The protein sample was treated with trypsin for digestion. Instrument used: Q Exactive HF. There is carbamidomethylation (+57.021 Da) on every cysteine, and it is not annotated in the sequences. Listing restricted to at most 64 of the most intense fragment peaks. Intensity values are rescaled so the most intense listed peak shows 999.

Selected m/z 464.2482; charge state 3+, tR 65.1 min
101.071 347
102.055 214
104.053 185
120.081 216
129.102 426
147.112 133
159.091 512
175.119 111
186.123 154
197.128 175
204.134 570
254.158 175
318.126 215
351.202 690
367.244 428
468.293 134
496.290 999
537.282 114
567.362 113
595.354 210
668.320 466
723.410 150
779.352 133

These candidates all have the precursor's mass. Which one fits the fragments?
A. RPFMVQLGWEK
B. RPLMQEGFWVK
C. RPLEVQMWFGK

RPLEVQMWFGK (C). Match counts for b and y ions: 2 for A, 3 for B and 10 for C.

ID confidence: secure
Explained peaks: {"imm(Q)": 101.071, "imm(E)": 102.055, "imm(M)": 104.053, "imm(F)": 120.081, "y1-18": 129.102, "y1": 147.112, "imm(W)": 159.091, "b3-18^2": 175.119, "y2-18": 186.123, "y2": 204.134, "b2": 254.158, "int. MW": 318.126, "y3": 351.202, "b3": 367.244, "a4": 468.293, "b4": 496.290, "y4": 537.282, "a5": 567.362, "b5": 595.354, "y5": 668.320, "b6": 723.410, "y6-17": 779.352}